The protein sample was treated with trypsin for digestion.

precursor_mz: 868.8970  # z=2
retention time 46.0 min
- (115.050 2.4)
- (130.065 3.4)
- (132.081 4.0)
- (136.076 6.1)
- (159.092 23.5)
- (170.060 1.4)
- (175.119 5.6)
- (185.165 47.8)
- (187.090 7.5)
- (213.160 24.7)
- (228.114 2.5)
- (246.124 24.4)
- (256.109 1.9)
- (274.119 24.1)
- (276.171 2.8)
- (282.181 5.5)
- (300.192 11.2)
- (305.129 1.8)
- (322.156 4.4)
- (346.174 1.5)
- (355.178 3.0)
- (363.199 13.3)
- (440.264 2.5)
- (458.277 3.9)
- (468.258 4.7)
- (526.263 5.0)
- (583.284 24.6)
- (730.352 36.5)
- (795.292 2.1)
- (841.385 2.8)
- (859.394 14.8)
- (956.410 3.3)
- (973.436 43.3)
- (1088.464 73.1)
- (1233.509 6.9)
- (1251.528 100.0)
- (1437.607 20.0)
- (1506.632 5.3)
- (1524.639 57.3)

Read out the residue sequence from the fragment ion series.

The neutral mass calculated from the precursor m/z 868.8970 and charge 2+ is 1735.779 Da.

Reading from the C-terminal end, the y series starts at water plus a proton (19.018):
y1 175.119: +156.101 = R
y3 363.199: +188.080 = perhaps G + M, or S + T (order unknown)
y4 526.263: +163.064 = Y
y5 583.284: +57.021 = G
y6 730.352: +147.068 = F
y7 859.394: +129.042 = E
y8 973.436: +114.042 = N
y9 1088.464: +115.028 = D
y10 1251.528: +163.064 = Y
y11 1437.607: +186.079 = W
y12 1524.639: +87.032 = S
Last y ion to MH+: 212.15 = perhaps L/I + V (order unknown)

Series: b; read from: N-terminus; start: a proton (1.007):
b2 213.160: +212.153 = perhaps L/I + V (order unknown)
b3 300.192: +87.032 = S

The steps fix {212.153}SWYDNEFGY{188.080}R, where a mass stands for residues that they leave open.

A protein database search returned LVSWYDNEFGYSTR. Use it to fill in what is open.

212.153 = LV (calculated 212.152)
188.080 = ST (calculated 188.080)
The peptide's calculated mass is 1735.784 Da.

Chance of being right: 0.99
Ion assignments:
175.119 → y1
363.199 → y3
526.263 → y4
583.284 → y5
730.352 → y6
859.394 → y7
973.436 → y8
1088.464 → y9
1251.528 → y10
1437.607 → y11
1524.639 → y12
213.160 → b2
300.192 → b3
346.174 → y3-NH3
841.385 → y7-H2O
956.410 → y8-NH3
1233.509 → y10-H2O
1506.632 → y12-H2O
282.181 → b3-H2O
468.258 → b4-H2O
185.165 → a2
246.124 → internal SW-CO
256.109 → internal SW-H2O
274.119 → internal SW
136.076 → imm. Y
159.092 → imm. W